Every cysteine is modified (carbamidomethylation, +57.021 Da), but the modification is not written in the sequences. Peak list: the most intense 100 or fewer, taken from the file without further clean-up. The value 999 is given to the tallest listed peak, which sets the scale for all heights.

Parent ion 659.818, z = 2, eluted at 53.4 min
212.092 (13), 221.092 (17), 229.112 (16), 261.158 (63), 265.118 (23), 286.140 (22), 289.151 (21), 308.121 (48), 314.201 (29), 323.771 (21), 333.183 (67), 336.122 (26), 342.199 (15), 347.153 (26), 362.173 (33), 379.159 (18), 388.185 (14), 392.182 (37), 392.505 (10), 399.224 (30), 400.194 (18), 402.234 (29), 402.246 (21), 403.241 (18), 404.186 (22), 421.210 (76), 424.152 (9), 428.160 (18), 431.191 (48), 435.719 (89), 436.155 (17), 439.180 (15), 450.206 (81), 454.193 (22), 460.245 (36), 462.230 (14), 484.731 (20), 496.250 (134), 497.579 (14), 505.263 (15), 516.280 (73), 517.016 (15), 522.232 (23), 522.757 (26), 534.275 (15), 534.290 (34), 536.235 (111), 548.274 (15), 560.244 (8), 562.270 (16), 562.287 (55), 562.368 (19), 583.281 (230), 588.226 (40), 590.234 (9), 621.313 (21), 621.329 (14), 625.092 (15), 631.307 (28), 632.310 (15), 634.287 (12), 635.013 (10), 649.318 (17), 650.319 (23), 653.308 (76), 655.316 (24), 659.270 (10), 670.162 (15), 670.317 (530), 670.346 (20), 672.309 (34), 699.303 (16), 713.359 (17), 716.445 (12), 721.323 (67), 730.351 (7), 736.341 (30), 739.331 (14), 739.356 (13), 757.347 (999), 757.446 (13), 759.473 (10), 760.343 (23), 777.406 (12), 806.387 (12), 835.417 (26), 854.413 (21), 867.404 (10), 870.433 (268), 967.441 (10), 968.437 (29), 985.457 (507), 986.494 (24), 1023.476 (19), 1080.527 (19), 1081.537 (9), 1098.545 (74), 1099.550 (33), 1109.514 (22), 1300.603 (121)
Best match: GYLDLSSSYTGR
Estimated probability: 99%
PTMs: none | Monoisotopic mass: 1317.6201 Da | Cleavages seen: 9 of 11 | Organism: Flavobacterium johnsoniae | Stretches of unproven order: T10-R12
Ions assigned: y3 at 333.183, y4 at 496.250, y5 at 583.281, y6 at 670.317, y7 at 757.347, y8 at 870.433, y8^2+ at 435.719, y9 at 985.457, y10 at 1098.545, y11^2+ at 631.307, b2 at 221.092, b5 at 562.287, b6 at 649.318, y7-18 at 739.331, y9-18 at 967.441, y10-18 at 1080.527, b4-18 at 431.191, b9-18 at 968.437, a5 at 534.290, a6 at 621.329, internal YT at 265.118, internal LDL at 342.199, internal YLD at 392.182, internal SSYT at 439.180, internal YLDL at 505.263, y10-18 M+1 at 1081.537, y10 M+1 at 1099.550

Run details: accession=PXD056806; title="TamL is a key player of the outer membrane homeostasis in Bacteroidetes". The analysed material came from Flavobacterium johnsoniae. Recorded for this sample: medium: CYE medium. Proteolysis: trypsin. The experiment used timsTOF Pro as its mass spectrometer.